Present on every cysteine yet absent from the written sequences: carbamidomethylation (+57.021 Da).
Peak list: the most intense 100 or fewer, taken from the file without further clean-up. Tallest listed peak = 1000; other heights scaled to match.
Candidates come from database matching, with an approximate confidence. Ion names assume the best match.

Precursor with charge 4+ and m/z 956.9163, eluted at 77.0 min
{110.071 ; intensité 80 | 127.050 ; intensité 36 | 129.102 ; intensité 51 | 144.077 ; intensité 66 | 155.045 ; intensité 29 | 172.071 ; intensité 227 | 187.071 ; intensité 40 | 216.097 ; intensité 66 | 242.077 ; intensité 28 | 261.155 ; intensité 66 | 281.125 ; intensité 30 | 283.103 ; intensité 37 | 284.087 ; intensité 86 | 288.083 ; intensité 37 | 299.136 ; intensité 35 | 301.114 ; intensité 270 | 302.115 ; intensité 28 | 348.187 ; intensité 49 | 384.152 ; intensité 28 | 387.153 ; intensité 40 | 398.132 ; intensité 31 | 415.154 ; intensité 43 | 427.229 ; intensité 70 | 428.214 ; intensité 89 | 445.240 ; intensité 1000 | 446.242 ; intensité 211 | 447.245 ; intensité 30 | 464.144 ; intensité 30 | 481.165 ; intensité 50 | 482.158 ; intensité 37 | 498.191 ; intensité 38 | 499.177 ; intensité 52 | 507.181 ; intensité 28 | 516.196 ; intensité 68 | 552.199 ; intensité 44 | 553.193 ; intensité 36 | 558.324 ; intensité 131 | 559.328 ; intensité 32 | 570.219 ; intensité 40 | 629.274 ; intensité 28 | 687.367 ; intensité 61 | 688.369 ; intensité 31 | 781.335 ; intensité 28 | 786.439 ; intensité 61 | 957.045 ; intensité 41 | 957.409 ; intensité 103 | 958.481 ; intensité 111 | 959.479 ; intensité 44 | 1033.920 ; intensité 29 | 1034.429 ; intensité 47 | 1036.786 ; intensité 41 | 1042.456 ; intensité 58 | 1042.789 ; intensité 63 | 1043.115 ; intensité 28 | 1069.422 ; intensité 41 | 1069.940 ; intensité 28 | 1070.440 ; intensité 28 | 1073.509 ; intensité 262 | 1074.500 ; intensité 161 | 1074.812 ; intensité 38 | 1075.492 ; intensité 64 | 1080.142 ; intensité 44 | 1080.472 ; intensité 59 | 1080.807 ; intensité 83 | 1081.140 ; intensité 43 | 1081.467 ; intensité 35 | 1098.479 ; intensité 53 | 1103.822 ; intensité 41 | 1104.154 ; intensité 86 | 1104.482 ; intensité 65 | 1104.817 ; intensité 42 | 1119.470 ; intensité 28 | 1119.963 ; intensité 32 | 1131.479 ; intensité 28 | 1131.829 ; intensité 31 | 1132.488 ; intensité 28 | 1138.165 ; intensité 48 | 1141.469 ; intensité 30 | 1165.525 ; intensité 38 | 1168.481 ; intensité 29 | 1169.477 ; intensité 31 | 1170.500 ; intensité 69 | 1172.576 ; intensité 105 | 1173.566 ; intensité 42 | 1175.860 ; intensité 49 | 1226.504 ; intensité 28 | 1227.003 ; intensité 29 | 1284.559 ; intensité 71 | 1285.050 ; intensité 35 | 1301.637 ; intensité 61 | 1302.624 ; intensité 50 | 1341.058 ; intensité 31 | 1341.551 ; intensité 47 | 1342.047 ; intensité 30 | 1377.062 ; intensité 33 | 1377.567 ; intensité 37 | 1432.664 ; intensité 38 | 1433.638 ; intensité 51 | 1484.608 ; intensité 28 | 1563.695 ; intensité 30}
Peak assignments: 261.155 [y2 +NK], 348.187 [y3 +S], 445.240 [y4 +P], 558.324 [y5 +I], 687.367 [y6 +E], 786.439 [y7 +V], 1073.509 [y10 +DGD], 1172.576 [y11 +V], 1301.637 [y12 +E], 1432.664 [y13 +M], 1563.695 [y14 +M], 1080.142 [y30+++], 1103.822 [y31+++ +A], 172.071 [b2 +NG], 301.114 [b3 +E], 415.154 [b4 +N], 1131.479 [b22++], 129.102 [y1-H2O], 427.229 [y4-H2O], 428.214 [y4-NH3], 155.045 [b2-NH3], 283.103 [b3-H2O], 284.087 [b3-NH3], 398.132 [b4-NH3], 498.191 [b5-H2O], 499.177 [b5-NH3], 570.219 [b6-NH3], 144.077 [a2], 187.071 [internal GE], 216.097 [internal NT], 281.125 [internal PSN-H2O], 288.083 [internal DGD], 299.136 [internal PSN], 387.153 [internal VDGD], 110.071 [imm. H], 302.115 [b3 M+1], 446.242 [y4 M+1], 447.245 [y4 M+2], 559.328 [y5 M+1], 688.369 [y6 M+1], 1080.472 [y30+++ M+1], 1080.807 [y30+++ M+2], 1081.140 [y30+++ M+3], 1104.154 [y31+++ M+1], 1104.482 [y31+++ M+2], 1104.817 [y31+++ M+3]
Peptide call: NGENTANGEENGAHTIANNHTDMMEVDGDVEIPSNK
Probability: 0.99
Lower-ranked matches: nothing close
Modifications: none
Chemical formula: C152H238N48O64S2
Theoretical neutral mass: 3823.6286 Da
Precursor error: +2.0 ppm
Matched intensity: 64%
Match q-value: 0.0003
Neutral mass: 3823.636 Da
Order not shown by the fragments: N1-G2, N7-D22, D27-D29, N35-K36

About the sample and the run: The biological material was derived from Mus musculus. Recorded for this sample: strain: Flp-In T-REx 293; material: cells; genotype: TBLR1 knockout; treatment: bait: wild-type TBLR1-mCherry. Enzyme used for proteolysis: trypsin. Fragmented using HCD.